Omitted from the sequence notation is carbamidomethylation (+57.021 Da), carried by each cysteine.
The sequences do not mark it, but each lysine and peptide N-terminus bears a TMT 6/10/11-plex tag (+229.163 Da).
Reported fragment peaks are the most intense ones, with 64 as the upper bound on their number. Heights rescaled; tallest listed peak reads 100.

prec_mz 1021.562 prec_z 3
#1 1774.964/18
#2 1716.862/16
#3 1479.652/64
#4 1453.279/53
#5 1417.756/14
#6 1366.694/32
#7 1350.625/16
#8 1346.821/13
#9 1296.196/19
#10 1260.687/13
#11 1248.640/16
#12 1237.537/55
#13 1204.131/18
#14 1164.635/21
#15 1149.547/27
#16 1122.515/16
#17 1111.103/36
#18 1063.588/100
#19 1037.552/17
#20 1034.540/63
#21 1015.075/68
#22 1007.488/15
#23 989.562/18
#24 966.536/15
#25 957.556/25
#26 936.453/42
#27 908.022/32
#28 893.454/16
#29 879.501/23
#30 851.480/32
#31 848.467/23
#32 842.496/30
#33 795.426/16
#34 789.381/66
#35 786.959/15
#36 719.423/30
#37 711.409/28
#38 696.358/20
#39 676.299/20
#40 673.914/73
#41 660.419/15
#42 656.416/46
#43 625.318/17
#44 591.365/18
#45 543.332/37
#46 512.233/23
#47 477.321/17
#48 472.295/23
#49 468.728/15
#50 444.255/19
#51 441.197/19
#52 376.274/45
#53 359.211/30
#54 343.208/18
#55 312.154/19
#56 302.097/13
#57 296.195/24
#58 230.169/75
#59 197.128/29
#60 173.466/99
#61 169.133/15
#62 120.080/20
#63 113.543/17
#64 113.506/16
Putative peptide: EIALWFKPEELVDWEQSQK
P(correct): 0.99
Other contenders: -
Modified residues: only the fixed ones; Molecular formula: C135[13C]12H223N28[15N]3O39; Theoretical neutral mass: 3061.6733 Da; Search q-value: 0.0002; From protein: Nucleoside diphosphate kinase (CTHT_0064950, G0SG41); Order not shown by the fragments: P8-E9, S17-Q18
Annotation:
- y(1) +K, 376.274
- y(3) +SQ, 591.365
- y(4) +Q, 719.423
- y(5) +E, 848.467
- y(6) +W, 1034.540
- y(8) +VD, 1248.640
- y(12), 1716.862
- y(13)²⁺ +K, 1037.552
- y(14)²⁺ +F, 1111.103
- y(15)²⁺ +W, 1204.131
- y(16)²⁺ +L, 1260.687
- y(17)²⁺ +A, 1296.196
- b(1) +E, 359.211
- b(2) +I, 472.295
- b(3) +A, 543.332
- b(4) +L, 656.416
- b(5) +W, 842.496
- b(6) +F, 989.562
- b(7) +K, 1346.821
- b(7)²⁺, 673.914
- b(9)²⁺ +PE, 786.959
- b(10)²⁺ +E, 851.480
- b(11)²⁺ +L, 908.022
- b(12)²⁺ +V, 957.556
- b(13)²⁺ +D, 1015.075
- immonium F, 120.080
- whole tag, 230.169

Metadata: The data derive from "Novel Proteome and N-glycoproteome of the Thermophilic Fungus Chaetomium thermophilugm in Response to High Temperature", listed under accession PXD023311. Source organism: Thermochaetoides thermophila. The sample: strain: CGMCC 3.17990; material: mycelium; medium: CCM medium; time: 3 days growth; temperature: 30, 50 and 55 °C mixed in one TMT set; fraction: 3. Digestion of the proteins employed trypsin. Spectra were recorded on Q Exactive Plus using HCD fragmentation.